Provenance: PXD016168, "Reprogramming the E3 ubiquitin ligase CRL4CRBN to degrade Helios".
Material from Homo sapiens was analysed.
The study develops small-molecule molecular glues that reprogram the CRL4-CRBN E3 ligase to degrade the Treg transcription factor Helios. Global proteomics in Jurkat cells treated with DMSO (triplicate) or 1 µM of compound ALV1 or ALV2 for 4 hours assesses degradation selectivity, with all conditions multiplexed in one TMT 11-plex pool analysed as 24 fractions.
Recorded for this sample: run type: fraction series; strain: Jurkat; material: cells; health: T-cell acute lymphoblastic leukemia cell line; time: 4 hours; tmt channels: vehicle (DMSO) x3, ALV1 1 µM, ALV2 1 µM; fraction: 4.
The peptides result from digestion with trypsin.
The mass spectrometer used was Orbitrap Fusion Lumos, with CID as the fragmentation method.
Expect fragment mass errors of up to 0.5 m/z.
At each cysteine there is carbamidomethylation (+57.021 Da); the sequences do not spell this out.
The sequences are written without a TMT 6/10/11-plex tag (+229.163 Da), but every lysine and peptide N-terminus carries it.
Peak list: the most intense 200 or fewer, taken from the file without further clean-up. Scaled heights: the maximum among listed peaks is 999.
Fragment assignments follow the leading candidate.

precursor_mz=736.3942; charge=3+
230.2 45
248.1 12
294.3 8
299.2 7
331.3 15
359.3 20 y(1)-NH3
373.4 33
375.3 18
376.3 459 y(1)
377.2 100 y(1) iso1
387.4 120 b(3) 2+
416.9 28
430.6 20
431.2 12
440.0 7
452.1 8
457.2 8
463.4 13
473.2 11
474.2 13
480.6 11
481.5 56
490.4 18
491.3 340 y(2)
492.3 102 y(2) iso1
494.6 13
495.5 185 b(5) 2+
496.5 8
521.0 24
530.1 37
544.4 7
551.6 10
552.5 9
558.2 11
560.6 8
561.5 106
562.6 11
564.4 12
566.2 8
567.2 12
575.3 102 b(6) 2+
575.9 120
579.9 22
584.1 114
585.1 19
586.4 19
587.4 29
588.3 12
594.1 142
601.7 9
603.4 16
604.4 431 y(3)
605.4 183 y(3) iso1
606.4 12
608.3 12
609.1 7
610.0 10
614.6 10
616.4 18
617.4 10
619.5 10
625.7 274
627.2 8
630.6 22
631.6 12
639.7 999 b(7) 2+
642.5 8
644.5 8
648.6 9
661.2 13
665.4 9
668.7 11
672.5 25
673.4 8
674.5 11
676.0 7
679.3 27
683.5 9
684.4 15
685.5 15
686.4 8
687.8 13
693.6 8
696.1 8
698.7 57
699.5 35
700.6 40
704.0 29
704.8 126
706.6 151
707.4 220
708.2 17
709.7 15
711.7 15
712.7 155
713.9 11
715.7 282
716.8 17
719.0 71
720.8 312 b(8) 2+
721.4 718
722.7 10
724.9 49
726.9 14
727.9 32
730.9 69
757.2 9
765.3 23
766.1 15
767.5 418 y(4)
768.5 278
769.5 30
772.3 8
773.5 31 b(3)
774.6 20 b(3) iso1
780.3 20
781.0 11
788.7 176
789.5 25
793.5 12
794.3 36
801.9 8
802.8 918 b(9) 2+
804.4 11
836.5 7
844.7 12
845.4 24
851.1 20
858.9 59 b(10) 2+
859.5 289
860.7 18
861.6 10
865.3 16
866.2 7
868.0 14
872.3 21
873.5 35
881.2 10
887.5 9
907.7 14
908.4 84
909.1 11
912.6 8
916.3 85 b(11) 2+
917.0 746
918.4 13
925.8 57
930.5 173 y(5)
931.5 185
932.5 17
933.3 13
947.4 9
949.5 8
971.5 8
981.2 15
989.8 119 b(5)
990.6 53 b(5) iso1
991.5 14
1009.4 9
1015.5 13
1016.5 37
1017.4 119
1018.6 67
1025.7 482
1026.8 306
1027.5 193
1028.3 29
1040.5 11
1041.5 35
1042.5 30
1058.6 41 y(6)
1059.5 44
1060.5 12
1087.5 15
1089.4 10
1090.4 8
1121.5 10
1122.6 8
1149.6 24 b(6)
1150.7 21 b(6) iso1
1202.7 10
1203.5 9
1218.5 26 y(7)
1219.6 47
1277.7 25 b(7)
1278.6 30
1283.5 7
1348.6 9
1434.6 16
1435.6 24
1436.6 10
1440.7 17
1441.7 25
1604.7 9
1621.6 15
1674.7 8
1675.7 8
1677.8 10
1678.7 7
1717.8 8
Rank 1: KGESECQYYIDK
Chance of being right: 99%
Molecular formula: C89[13C]12H158N19[15N]3O30S
Monoisotopic mass: 2206.1549 Da
Mass error: +2.7 ppm
Share of listed intensity explained: 40%
Species: Homo sapiens
Measured neutral mass: 2206.161 Da
Order not fixed by the main ion series: K1-E3, S4-E5